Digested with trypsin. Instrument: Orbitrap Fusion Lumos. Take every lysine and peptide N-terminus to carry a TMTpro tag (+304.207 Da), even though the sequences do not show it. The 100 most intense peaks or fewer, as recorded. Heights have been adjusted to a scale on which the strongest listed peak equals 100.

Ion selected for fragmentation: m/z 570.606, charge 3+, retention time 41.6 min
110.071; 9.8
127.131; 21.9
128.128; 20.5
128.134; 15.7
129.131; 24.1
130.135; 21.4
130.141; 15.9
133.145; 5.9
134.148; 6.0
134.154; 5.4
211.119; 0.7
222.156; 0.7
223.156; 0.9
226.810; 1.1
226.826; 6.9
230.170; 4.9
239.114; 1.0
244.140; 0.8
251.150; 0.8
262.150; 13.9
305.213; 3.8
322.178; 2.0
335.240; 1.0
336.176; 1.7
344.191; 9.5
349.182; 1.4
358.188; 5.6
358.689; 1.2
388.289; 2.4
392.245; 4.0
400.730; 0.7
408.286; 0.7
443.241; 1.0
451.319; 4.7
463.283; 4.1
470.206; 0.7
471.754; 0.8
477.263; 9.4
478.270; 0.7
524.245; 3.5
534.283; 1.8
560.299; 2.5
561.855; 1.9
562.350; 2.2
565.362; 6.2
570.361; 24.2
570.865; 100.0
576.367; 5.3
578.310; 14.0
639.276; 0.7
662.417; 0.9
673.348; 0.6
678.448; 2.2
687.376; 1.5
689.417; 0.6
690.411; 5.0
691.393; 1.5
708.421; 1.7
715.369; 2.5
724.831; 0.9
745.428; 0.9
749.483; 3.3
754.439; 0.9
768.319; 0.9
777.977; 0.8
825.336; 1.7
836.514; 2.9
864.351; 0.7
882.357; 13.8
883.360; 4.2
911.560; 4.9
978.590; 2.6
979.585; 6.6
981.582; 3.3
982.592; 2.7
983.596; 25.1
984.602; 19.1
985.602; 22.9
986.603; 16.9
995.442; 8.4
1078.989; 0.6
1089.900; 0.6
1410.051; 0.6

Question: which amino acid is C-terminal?
Arginine, i.e. R.

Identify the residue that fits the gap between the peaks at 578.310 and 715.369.
gap=137.059; residue=histidine (H); residue mass=137.059

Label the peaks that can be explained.
110.071  imm H
127.131  tag reporter
128.128  tag reporter
128.134  tag reporter
129.131  tag reporter
130.135  tag reporter
130.141  tag reporter
133.145  tag reporter
134.148  tag reporter
134.154  tag reporter
244.140  y2-H2O
262.150  y2
305.213  intact tag
349.182  b4-H2O++
358.188  b4++
358.689  b4++ M+1
443.241  b6++
471.754  b7++
477.263  b2
478.270  b2 M+1
524.245  y4
560.299  b3-H2O
578.310  b3
639.276  y5
687.376  a4
715.369  b4
724.831  b11++
768.319  y6
825.336  y7
864.351  y8-H2O
882.357  y8
883.360  y8 M+1
995.442  y9

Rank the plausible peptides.
GDTHLGGEDFDSR (99%)

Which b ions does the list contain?
b2, b3, b4, b6, b7 and b11.

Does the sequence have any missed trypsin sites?
None present.

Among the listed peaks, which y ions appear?
y2, y4, y5, y6, y7, y8 and y9.

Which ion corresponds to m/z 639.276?
The annotation at m/z 639.276 is y5, which stands for the last 5 residues (DFDSR), charge 1+.